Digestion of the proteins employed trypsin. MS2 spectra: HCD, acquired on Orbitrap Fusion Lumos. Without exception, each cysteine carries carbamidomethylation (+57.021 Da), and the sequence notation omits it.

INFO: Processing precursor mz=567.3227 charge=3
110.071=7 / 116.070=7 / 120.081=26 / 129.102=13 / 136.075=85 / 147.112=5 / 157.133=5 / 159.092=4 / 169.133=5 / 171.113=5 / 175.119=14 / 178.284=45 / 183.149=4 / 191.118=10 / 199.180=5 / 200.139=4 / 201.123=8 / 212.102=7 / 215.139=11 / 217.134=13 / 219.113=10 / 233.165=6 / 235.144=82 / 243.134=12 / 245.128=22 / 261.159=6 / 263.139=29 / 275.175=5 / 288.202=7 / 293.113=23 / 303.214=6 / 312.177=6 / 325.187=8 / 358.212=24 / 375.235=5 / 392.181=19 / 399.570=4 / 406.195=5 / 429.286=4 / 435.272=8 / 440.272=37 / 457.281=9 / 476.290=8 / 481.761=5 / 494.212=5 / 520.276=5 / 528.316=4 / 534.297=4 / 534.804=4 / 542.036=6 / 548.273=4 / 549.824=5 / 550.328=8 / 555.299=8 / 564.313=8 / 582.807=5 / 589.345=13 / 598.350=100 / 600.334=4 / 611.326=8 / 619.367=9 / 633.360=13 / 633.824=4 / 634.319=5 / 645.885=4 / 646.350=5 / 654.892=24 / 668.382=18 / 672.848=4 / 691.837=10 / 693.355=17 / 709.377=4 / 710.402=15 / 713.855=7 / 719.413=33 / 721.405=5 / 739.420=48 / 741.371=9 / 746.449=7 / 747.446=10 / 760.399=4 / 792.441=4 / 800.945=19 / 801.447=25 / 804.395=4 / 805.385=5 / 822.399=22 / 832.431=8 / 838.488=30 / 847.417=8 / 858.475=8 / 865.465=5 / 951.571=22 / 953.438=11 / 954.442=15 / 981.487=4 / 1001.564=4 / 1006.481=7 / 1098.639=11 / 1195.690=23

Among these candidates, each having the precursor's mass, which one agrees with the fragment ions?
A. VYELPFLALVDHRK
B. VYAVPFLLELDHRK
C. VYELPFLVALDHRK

Option C. b and y ions with a match: 16 for A, 8 for B and 18 for C.

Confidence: secure, 99%
Fragment assignments: y10++ (598.35) | Imm-Y (136.08) | a2+ (235.14) | y6+ (739.42) | y3+ (440.27) | y12++ (719.41) | y7+ (838.49) | b2+ (263.14) | Imm-F (120.08) | y13++ isotope (801.45) | int. LPF (358.21) | y11++ (654.89) | int. YE (293.11) | y10+ (1195.69) | b2-H2O+ (245.13) | y8+ (951.57) | b3+ (392.18) | y13++ (800.95) | y5+ (668.38) | y12-H2O++ (710.40) | y10-H2O++ (589.35) | y1-H2O+ (129.10) | int. EL (243.13) | y9+ (1098.64) | int. EL-CO (215.14) | int. PFLV (457.28) | y4+ (555.30) | y8++ (476.29) | Imm-H (110.07) | int. FL-CO (233.17) | int. FL (261.16) | y2+ (303.21) | y6-H2O+ (721.41) | y1+ (147.11) | int. VA (171.11) | int. YEL (406.20) | y9++ (549.82) | int. PFLVA (528.32) | y11-H2O++ (645.89) | y13+++ (534.30)